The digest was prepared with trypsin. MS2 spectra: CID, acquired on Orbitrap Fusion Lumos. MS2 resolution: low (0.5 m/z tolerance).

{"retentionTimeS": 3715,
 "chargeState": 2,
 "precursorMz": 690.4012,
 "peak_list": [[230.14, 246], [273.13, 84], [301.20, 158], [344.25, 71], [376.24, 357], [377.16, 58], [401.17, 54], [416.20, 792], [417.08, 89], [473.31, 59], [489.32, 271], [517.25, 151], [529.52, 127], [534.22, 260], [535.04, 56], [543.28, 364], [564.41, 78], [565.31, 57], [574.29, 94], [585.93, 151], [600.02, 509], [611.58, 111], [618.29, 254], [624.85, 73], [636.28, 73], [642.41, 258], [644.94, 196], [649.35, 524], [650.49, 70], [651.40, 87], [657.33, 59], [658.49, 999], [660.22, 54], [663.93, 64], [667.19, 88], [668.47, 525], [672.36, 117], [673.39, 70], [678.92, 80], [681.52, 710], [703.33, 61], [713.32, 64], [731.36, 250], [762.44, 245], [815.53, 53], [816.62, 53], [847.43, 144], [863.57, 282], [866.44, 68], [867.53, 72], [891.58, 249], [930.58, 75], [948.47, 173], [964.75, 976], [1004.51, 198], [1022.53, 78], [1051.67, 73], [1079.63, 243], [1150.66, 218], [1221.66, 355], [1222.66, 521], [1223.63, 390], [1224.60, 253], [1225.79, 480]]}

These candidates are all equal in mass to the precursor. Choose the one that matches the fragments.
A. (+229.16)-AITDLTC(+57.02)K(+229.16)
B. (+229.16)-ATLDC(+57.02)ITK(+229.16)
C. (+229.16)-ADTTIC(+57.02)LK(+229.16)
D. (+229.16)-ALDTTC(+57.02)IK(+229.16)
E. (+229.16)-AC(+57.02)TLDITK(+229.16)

The answer is C, (+229.16)-ADTTIC(+57.02)LK(+229.16).

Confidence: secure, 99%
What each peak is:
| m/z | ion |
|---|---|
| 416.20 | b2 |
| 681.52 | precursor-18^2 |
| 649.35 | y3 |
| 376.24 | y1 |
| 863.57 | y5 |
| 489.32 | y2 |
| 618.29 | b4 |
| 731.36 | b5 |
| 762.44 | y4 |
| 1079.63 | y7 |
| 1004.51 | b7 |
| 301.20 | b1 |
| 517.25 | b3 |
| 417.08 | b2 iso1 |
| 273.13 | a1 |
| 650.49 | y3 iso1 |
| 713.32 | b5-18 |
| 703.33 | a5 |
| 377.16 | y1 iso1 |